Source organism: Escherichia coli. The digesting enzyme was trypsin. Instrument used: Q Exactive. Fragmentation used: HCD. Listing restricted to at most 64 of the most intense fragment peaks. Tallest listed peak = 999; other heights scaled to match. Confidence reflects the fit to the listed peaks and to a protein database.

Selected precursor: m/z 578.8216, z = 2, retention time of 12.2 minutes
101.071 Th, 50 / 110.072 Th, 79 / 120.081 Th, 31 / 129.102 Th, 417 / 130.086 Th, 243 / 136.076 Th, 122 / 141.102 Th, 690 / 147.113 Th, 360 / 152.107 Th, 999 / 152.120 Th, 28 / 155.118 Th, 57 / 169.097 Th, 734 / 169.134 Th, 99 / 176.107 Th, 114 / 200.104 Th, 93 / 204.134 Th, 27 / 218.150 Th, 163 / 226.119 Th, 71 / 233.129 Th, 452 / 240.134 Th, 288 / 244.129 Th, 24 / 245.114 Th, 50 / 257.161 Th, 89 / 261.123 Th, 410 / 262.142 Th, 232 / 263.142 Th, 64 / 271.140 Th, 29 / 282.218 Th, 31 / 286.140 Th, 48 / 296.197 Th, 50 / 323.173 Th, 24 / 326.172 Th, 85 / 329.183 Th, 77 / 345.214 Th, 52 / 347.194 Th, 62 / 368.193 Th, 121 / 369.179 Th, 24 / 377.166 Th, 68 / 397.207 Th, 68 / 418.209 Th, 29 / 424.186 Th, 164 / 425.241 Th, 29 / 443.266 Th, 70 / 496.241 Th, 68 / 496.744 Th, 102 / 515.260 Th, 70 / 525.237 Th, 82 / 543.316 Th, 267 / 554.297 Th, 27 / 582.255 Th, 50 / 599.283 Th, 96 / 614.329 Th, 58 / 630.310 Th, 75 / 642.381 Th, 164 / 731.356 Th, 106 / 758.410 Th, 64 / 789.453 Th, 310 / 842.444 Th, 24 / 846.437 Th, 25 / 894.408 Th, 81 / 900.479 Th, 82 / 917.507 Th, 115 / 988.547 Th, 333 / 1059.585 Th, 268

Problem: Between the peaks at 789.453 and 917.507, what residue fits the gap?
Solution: The difference is 128.054, which corresponds to glutamine (Q), residue mass 128.059.

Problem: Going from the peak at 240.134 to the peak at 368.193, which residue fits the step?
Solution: Between the peaks lies a gap of 128.059, matching glutamine (Q), for which the residue mass is 128.059.

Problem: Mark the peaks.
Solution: y1 +K = 147.113; y2 +A = 218.150; y3 +E = 347.194; y4 +K(cr) = 543.316; y5 +V = 642.381; y6 +F = 789.453; y7 +Q = 917.507; y8 +A = 988.547; y9 +A = 1059.585; b2 +PA = 169.097; b3 +A = 240.134; b4 +Q = 368.193; b5 +F = 515.260; b6 +V = 614.329; y1-H2O = 129.102; y1-NH3 = 130.086; y3-H2O = 329.183; y7-NH3 = 900.479; a2 = 141.102; int AQ = 200.104; int AAQ = 271.140; int VK(cr) = 296.197; int K(cr)E = 326.172; int K(cr)EA = 397.207; int AAQF = 418.209; int VK(cr)E = 425.241; int FVK(cr) = 443.266; Q immonium = 101.071; F immonium = 120.081

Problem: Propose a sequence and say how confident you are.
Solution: PAAQFVK(cr)EAK [strong, 90%]

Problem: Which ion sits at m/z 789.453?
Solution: Assignment for m/z 789.453: y6, i.e. the last 6 residues (FVKEAK), charge 1+.

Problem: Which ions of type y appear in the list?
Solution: y1, y2, y3, y4, y5, y6, y7, y8 and y9.

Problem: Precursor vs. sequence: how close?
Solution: Theoretical m/z = 578.8217, thus error = -0.1 ppm.

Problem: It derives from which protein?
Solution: Phosphocarrier protein HPr (ptsH, P0AA06), residues 18 to 27.